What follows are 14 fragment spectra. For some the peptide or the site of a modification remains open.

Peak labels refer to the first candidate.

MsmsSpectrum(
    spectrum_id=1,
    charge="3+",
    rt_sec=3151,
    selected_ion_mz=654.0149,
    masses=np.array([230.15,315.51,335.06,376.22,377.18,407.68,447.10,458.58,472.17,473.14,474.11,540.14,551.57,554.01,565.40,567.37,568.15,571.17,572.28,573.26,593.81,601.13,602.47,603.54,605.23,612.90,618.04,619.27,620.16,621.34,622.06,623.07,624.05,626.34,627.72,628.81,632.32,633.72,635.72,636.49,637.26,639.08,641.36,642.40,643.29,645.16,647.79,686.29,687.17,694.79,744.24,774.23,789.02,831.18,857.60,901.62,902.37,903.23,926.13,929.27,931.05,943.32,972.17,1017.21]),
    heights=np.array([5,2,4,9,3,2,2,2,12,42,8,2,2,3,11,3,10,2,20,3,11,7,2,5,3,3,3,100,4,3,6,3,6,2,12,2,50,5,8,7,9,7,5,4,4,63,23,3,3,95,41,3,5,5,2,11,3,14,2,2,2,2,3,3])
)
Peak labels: 376.22 y1 +K[TMT6plex] | 473.14 y2 +P | 572.28 y3 +V | 774.23 y5 +SD | 602.47 y9++ | 686.29 b5 | 943.32 b8 +AGE | 565.40 b9++ +W | 593.81 b10++ +G | 637.26 b11++ +S | 694.79 b12++ +D | 744.24 b13++ +V | 472.17 b8++ or a3 | 377.18 y1 M+1 | 474.11 y2 M+1 | 573.26 y3 M+1
Proposed peptide: [TMT6plex]-GRGEGAGEWGSDVPK[TMT6plex] [firm]
Modified residues: a TMT 6/10/11-plex tag on the N-terminus and a TMT 6/10/11-plex tag on K15 | Bond coverage: 9 of 14 | Organism: Mus musculus | Order not shown by the fragments: G1-G5, G7-E8

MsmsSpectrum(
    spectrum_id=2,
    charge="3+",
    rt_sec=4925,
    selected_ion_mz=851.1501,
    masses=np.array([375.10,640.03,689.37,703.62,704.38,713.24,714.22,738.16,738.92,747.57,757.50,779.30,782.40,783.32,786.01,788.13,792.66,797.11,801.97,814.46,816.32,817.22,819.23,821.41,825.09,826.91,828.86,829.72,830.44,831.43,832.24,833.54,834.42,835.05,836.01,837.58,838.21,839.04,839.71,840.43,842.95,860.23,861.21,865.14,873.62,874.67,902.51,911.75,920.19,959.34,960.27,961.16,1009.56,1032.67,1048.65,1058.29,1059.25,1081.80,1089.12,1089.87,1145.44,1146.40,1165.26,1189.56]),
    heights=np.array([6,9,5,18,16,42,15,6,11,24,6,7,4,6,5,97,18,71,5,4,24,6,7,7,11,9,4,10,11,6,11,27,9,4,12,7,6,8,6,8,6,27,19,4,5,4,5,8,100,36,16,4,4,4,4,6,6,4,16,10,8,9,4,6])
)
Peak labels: 375.10 y3 +TVR | 713.24 y6 +PQI | 860.23 y7 +F | 959.34 y8 +V | 1145.44 y10 +SV | 640.03 b9++ | 703.62 b10++ +Q | 747.57 b11++ +S | 797.11 b12++ +V | 920.19 b14++ +VF | 1032.67 b16++ +PQ | 1089.12 b17++ +I | 1146.40 b8-H2O | 788.13 b12-H2O++ or b12-NH3++ | 714.22 y6 M+1 | 861.21 y7 M+1 | 960.27 y8 M+1
Proposed peptide: [TMT6plex]-HPILQFAQNQSVVFPQITVR [good]
Modified residues: a TMT 6/10/11-plex tag on the N-terminus | Bond coverage: 8 of 19 | Order not shown by the fragments: H1-N9, P15-Q16, T18-R20

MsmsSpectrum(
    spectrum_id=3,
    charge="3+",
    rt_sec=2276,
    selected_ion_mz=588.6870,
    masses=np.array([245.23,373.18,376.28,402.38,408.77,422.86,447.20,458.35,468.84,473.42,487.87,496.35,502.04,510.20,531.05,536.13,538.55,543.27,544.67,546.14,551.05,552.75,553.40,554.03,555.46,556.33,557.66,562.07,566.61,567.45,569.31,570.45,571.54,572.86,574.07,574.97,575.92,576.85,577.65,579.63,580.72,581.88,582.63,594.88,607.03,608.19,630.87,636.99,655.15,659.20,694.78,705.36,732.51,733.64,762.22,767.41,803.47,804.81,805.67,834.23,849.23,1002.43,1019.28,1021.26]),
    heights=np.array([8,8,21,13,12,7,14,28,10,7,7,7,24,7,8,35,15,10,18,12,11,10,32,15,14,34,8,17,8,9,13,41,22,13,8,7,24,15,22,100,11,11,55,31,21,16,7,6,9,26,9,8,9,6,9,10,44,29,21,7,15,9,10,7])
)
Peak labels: 376.28 y1 +K[TMT6plex] | 447.20 y2 +A | 705.36 y4 +EE | 762.22 y5 +G | 849.23 y6 +S | 1019.28 y8 +VA | 510.20 y8++ | 422.86 b4++ | 458.35 b5++ +A | 502.04 b6++ +S | 594.88 b8++ +GE | 659.20 b9++ +E | 694.78 b10++ +A | 1002.43 b6 or y8-NH3 | 582.63 parent-H2O+++
Proposed peptide: [TMT6plex]-K[TMT6plex]GTVASGEEAK[TMT6plex] [firm]
Modified residues: a TMT 6/10/11-plex tag on the N-terminus, a TMT 6/10/11-plex tag on K1 and a TMT 6/10/11-plex tag on K11 | Bond coverage: 8 of 10 | Organism: Mus musculus | Order not shown by the fragments: K1-T3

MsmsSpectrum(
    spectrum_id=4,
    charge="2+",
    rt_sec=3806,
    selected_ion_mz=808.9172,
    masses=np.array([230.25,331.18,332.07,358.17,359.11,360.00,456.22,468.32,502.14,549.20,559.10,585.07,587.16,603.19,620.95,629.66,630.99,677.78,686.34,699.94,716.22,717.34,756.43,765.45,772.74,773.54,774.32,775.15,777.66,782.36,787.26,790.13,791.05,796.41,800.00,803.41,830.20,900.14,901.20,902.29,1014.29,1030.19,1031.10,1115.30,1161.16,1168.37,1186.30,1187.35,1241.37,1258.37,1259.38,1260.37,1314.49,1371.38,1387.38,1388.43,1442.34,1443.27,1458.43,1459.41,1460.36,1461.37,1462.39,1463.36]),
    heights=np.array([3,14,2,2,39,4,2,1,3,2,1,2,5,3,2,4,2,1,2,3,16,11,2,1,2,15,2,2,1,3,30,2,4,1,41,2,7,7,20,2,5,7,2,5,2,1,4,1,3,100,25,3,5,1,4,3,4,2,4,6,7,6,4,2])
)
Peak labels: 502.14 y5 | 603.19 y6 +T | 830.20 y8 +LN | 901.20 y9 +A | 1030.19 y10 +E | 1161.16 y11 +M | 1258.37 y12 +P | 629.66 y12++ | 456.22 b2 +[TMT6plex]-EP | 587.16 b3 +M | 716.22 b4 +E | 787.26 b5 +A | 900.14 b6 +L | 1014.29 b7 +N | 1115.30 b8 +T | 1186.30 b9 +A | 1314.49 b10 +Q | 1442.34 b12 +GA | 585.07 y6-H2O | 1241.37 y12-NH3 | 1168.37 b9-H2O | 331.18 a1 | 359.11 b1 or y7++ | 800.00 parent-H2O++ | 902.29 y9 M+1 | 1031.10 y10 M+1 | 1187.35 b9 M+1 | 1259.38 y12 M+1 | 1443.27 b12 M+1
Proposed peptide: [TMT6plex]-EPMEALNTAQGAR [firm]
Modified residues: a TMT 6/10/11-plex tag on the N-terminus | Bond coverage: 11 of 12 | Organism: Mus musculus | Order not shown by the fragments: G11-A12

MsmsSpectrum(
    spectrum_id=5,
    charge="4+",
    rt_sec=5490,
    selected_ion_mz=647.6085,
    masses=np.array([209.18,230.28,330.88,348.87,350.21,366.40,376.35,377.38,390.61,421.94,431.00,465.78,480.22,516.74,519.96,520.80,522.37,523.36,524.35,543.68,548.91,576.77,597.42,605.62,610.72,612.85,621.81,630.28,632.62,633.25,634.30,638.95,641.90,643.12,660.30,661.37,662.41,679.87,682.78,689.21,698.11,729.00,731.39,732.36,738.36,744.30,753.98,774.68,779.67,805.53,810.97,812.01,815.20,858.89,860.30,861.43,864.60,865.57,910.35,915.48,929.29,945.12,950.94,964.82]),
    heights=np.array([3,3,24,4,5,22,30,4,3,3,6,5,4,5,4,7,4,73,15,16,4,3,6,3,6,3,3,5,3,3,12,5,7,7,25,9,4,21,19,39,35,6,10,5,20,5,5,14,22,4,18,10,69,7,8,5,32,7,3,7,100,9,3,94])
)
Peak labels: 376.35 y1 +K[TMT6plex] | 523.36 y2 +F | 660.30 y3 +H | 330.88 y3++ | 731.39 y4 +A | 366.40 y4++ | 774.68 y11++ | 945.12 y14++ +PML | 698.11 b10++ | 779.67 b11++ +Y | 815.20 b12++ +A | 864.60 b13++ +V | 929.29 b14++ +E | 964.82 b15++ +A | 738.36 b17+++ +HF | 689.21 b16+++ or b10-H2O++ | 377.38 y1 M+1 | 524.35 y2 M+1 | 661.37 y3 M+1 | 732.36 y4 M+1
Proposed peptide: [TMT6plex]-VVDRPMLPQEYAVEAHFK[TMT6plex] [firm]
Modified residues: a TMT 6/10/11-plex tag on the N-terminus and a TMT 6/10/11-plex tag on K18 | Bond coverage: 10 of 17 | Organism: Mus musculus | Order not shown by the fragments: V1-R4, P5-L7, P8-E10

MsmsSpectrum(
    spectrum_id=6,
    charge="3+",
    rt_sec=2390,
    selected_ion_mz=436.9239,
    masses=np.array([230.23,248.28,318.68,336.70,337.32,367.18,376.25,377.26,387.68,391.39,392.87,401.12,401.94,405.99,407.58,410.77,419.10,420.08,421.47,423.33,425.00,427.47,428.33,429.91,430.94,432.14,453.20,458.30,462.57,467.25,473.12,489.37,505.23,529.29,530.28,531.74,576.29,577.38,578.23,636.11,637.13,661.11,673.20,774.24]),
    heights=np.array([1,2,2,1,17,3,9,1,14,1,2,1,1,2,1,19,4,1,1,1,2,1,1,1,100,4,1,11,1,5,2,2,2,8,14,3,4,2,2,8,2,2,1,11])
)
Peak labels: 376.25 y1 +K[TMT6plex] | 489.37 y2 +I | 576.29 y3 +S | 337.32 y4++ +P | 419.10 y5++ +Y | 636.11 b3 +[TMT6plex]-NEY | 318.68 b3++ | 367.18 b4++ +P | 410.77 b5++ +S | 467.25 b6++ +I | 458.30 b6-H2O++ | 430.94 parent-H2O+++ | 377.26 y1 M+1 | 637.13 b3 M+1
Proposed peptide: [TMT6plex]-NEYPSIK[TMT6plex] [firm]
Modified residues: a TMT 6/10/11-plex tag on the N-terminus and a TMT 6/10/11-plex tag on K7 | Bond coverage: 5 of 6 | Organism: Mus musculus | Order not shown by the fragments: N1-E2

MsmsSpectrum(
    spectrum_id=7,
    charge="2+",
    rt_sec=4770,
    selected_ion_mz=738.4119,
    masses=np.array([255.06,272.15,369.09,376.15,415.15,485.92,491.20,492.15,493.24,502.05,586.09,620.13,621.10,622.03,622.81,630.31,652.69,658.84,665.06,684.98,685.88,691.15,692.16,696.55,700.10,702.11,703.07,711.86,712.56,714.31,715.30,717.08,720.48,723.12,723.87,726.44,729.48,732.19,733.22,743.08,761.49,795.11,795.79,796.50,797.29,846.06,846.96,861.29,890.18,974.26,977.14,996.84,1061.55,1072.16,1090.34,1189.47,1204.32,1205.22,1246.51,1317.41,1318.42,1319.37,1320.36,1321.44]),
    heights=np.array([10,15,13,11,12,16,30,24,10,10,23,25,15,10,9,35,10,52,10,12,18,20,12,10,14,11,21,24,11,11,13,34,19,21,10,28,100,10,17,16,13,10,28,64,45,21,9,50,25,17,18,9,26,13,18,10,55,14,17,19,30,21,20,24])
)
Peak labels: 272.15 y2 +PR | 586.09 y5 +SLN | 733.22 y6 +F | 846.06 y7 +L | 974.26 y8 +Q | 1061.55 y9 +S | 1189.47 y10 +Q | 415.15 b2 +[TMT6plex]-GQ | 502.05 b3 +S | 630.31 b4 +Q | 743.08 b5 +L | 890.18 b6 +F | 977.14 b7 +S | 1090.34 b8 +L | 1204.32 b9 +N | 729.48 parent-H2O++ | 846.96 y7 M+1 | 1205.22 b9 M+1
Proposed peptide: [TMT6plex]-GQSQLFSLNPR [firm]
Modified residues: a TMT 6/10/11-plex tag on the N-terminus | Bond coverage: 9 of 10 | Organism: Mus musculus | Order not shown by the fragments: P10-R11

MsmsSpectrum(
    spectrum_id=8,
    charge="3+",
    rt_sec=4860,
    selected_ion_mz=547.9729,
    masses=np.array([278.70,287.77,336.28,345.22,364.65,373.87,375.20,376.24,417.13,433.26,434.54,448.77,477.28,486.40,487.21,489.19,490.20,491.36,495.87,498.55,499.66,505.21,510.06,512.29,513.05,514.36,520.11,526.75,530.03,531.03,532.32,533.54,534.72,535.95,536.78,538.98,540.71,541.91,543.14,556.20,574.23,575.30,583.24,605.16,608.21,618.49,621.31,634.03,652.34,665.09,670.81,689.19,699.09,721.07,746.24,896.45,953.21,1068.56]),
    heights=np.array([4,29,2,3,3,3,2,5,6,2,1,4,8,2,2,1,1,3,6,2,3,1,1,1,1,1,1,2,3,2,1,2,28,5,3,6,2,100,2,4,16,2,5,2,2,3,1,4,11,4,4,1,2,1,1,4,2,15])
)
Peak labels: 376.24 y1 +K[TMT6plex] | 287.77 y3++ +PT | 345.22 y4++ +D | 373.87 y5++ +G | 495.87 y7++ +PF | 652.34 b3 +[TMT6plex]-QFF | 896.45 b5 +PF | 448.77 b5++ | 1068.56 b7 +GD | 534.72 b7++ | 583.24 b8++ +P | 477.28 y2 or a2 | 574.23 y3 or b8-H2O++ | 541.91 parent-H2O+++
Proposed peptide: [TMT6plex]-QFFPFGDPTK[TMT6plex] [firm]
Modified residues: a TMT 6/10/11-plex tag on the N-terminus and a TMT 6/10/11-plex tag on K10 | Bond coverage: 6 of 9 | Organism: Mus musculus | Order not shown by the fragments: Q1-F3, P4-F5

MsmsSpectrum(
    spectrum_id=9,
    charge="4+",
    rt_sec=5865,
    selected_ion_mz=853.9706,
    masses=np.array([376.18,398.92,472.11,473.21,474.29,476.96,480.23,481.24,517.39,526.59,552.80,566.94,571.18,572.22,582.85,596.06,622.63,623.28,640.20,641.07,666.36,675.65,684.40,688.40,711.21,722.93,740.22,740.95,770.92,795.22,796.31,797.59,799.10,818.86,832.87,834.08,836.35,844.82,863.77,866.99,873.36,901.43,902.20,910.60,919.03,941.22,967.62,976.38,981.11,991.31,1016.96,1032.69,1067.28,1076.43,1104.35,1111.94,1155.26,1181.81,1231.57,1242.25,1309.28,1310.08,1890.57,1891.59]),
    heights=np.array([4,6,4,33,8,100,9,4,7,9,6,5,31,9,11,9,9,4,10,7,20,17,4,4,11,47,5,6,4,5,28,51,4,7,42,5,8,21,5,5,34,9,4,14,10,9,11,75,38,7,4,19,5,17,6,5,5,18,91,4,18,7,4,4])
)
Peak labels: 376.18 y1 +K[TMT6plex] | 473.21 y2 +P | 796.31 y5 +PLL | 476.96 y6++ +R | 526.59 y7++ +V | 582.85 y8++ +L | 919.03 y14++ | 976.38 y15++ +D | 1032.69 y16++ +I | 1155.26 y19++ +SAS | 981.11 y25+++ | 472.11 b2 +[TMT6plex]-EI | 571.18 b3 +V | 941.22 b7 | 1104.35 b8 +Y | 910.60 b15++ | 1181.81 b20++ | 1231.57 b21++ +V | 1309.28 b22++ +R | 901.43 b15-H2O++ | 640.20 y9++ or a4 | 675.65 y10++ or b11++ | 797.59 y12++ or b5 | 844.82 b14-H2O++ or y13-H2O++ | 967.62 b16++ or y15-NH3++ | 1076.43 y17++ or a8 | 474.29 y2 M+1 | 572.22 b3 M+1
Proposed peptide: [TMT6plex]-EIVPESGYSASIDEINEADLVRPLLPK[TMT6plex] [firm]
Modified residues: a TMT 6/10/11-plex tag on the N-terminus and a TMT 6/10/11-plex tag on K27 | Bond coverage: 14 of 26 | Organism: Mus musculus | Order not shown by the fragments: E1-I2, P4-G7, S9-S11, E14-I15, N16-D19, P23-L25

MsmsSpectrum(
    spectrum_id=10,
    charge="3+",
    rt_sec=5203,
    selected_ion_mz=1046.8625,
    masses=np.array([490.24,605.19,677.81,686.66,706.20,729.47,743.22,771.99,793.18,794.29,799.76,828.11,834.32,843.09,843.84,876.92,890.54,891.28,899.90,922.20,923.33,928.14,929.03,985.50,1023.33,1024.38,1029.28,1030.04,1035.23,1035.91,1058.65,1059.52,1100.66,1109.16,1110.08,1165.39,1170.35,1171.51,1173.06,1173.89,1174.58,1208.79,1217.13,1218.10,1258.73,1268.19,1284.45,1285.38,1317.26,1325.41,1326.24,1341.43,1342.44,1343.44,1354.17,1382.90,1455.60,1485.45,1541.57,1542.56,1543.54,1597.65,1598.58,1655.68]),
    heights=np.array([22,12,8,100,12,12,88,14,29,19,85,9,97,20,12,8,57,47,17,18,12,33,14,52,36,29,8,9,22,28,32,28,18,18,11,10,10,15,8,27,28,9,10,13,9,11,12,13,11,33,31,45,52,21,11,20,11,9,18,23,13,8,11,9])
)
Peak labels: 490.24 y3 +GGK[TMT6plex] | 605.19 y4 +D | 706.20 y5 +T | 793.18 y6 +S | 922.20 y7 +E | 1023.33 y8 +T | 1170.35 y9 +F | 1284.45 y10 +N | 1341.43 y11 +G | 1541.57 y13 +SL | 828.11 y14++ +L | 1029.28 b6 | 686.66 b9++ +LND | 743.22 b10++ +I | 1597.65 b11 +L | 799.76 b11++ | 843.09 b12++ +S | 928.14 b14++ +LG | 985.50 b15++ +N | 1058.65 b16++ +F | 1109.16 b17++ +T | 1173.89 b18++ +E | 1217.13 b19++ +S | 1325.41 b21++ +TD | 890.54 b13-H2O++ | 794.29 y6 M+1 | 923.33 y7 M+1 | 1024.38 y8 M+1
Proposed peptide: [TMT6plex]-QNHYQELNDILSLGNFTESTDGGK[TMT6plex] [firm]
Modified residues: a TMT 6/10/11-plex tag on the N-terminus and a TMT 6/10/11-plex tag on K24 | Bond coverage: 14 of 23 | Organism: Mus musculus | Order not shown by the fragments: Q1-E6, L7-D9, G22-K24

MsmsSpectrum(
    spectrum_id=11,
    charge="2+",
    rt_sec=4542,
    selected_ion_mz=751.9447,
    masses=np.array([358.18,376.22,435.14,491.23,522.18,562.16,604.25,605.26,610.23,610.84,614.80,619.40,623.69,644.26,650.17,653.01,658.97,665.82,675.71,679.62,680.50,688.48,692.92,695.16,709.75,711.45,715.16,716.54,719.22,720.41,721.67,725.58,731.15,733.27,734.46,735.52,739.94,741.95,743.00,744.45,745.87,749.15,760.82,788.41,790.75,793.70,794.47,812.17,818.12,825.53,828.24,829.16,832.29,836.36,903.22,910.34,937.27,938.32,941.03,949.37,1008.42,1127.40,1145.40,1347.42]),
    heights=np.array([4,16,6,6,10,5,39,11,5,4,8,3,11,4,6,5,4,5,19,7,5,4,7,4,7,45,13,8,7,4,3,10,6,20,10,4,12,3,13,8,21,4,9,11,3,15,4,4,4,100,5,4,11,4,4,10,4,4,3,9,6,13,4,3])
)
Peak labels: 376.22 y1 +K[TMT6plex] | 491.23 y2 +D | 562.16 y3 +A | 788.41 y5 +LL | 715.16 b4 | 828.24 b5 +L | 1127.40 b8 +LAD | 743.00 parent-H2O++
Proposed peptide: [TMT6plex]-QLEDLLADK[TMT6plex] [good]
Modified residues: a TMT 6/10/11-plex tag on the N-terminus and a TMT 6/10/11-plex tag on K9 | Bond coverage: 5 of 8 | Organism: Mus musculus | Order not shown by the fragments: Q1-D4

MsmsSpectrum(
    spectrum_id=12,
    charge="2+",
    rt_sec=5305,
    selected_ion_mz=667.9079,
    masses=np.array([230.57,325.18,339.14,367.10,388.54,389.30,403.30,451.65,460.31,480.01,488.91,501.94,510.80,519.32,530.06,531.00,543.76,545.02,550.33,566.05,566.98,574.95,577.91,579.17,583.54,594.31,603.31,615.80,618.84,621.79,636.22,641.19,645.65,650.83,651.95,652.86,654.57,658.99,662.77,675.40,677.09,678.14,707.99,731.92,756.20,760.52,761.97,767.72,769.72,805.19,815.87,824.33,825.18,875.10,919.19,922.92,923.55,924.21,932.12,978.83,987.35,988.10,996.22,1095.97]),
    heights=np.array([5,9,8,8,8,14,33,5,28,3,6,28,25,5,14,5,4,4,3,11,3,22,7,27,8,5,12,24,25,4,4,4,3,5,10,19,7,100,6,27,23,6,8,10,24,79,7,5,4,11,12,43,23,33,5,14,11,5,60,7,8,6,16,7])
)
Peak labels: 756.20 y5 | 579.17 b3 +[TMT6plex]-SFD | 641.19 y4-H2O
Proposed peptide: [TMT6plex]-SFDPAVLK[TMT6plex] [fair]

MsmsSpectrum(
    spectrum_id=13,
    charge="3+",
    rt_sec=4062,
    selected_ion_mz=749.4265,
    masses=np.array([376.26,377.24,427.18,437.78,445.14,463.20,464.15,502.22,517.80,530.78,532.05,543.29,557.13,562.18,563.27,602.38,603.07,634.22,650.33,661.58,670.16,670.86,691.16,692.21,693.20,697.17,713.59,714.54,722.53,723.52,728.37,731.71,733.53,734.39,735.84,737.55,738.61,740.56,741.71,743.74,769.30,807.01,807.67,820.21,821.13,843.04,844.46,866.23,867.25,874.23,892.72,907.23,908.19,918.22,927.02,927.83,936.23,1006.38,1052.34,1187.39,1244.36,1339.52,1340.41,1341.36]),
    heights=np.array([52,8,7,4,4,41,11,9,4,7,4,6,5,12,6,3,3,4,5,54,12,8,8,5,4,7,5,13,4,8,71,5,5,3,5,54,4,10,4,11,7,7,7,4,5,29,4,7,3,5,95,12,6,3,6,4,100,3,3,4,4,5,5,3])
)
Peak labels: 376.26 y1 +K[TMT6plex] | 463.20 y2 +S | 562.18 y3 +V | 691.16 y4 +E | 820.21 y5 +E | 907.23 y6 +S | 1006.38 y7 +V | 740.56 y12++ | 557.13 b3 +[TMT6plex]-QQA | 866.23 b6 +PLV | 1052.34 b8 +SV | 1339.52 b11 +STV | 670.16 b11++ | 843.04 b14++ +SEE | 892.72 b15++ +V | 661.58 b11-H2O++ | 377.24 y1 M+1 | 464.15 y2 M+1 | 563.27 y3 M+1 | 867.25 b6 M+1 | 908.19 y6 M+1
Proposed peptide: [TMT6plex]-QQAPLVSVSTVSEEVSK[TMT6plex] [firm]
Modified residues: a TMT 6/10/11-plex tag on the N-terminus and a TMT 6/10/11-plex tag on K17 | Bond coverage: 11 of 16 | Organism: Mus musculus | Order not shown by the fragments: Q1-A3, P4-L5, S7-V8, S9-T10

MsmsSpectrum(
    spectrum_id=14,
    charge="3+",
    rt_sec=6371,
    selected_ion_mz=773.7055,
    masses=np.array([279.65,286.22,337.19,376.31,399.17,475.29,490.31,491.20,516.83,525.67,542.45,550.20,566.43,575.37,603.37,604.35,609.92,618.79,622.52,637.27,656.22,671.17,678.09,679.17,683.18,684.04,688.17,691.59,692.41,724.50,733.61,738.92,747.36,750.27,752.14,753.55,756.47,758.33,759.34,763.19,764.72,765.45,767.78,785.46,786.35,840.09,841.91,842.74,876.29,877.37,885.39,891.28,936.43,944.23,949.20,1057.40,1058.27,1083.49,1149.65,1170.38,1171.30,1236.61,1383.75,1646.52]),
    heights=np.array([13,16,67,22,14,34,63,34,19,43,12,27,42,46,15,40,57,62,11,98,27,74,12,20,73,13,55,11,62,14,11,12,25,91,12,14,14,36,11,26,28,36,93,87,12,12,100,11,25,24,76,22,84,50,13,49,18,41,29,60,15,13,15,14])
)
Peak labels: 550.20 y4 | 637.27 y5 +S | 936.43 y7 +WL | 1083.49 y8 +F | 542.45 y8++ | 1170.38 y9 +S | 279.65 b3++ +[TMT6plex]-RGD | 337.19 b4++ +D | 475.29 b6++ +FE | 525.67 b7++ +T | 1149.65 b8 +V | 575.37 b8++ | 1236.61 b9 +S | 618.79 b9++ | 1383.75 b10 +F | 692.41 b10++ | 785.46 b11++ +W | 841.91 b12++ +L | 885.39 b13++ +S | 656.22 b4-NH3 | 566.43 b8-H2O++ | 609.92 b9-H2O++ | 750.27 y6 or y12++ | 767.78 parent-H2O+++ | 1171.30 y9 M+1
Proposed peptide: [TMT6plex]-RGDDFETVSFWLSNTC[Carbamidomethyl]R [firm]
Modified residues: a TMT 6/10/11-plex tag on the N-terminus and carbamidomethylation on C16 | Bond coverage: 10 of 16 | Organism: Mus musculus | Order not shown by the fragments: R1-D3, F5-E6, N14-R17

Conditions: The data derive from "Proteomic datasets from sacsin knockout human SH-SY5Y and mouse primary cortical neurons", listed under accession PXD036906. Source organism: Mus musculus. Cleaved with trypsin. Precursor fragmentation: CID. Fragment tolerance: 0.5 m/z.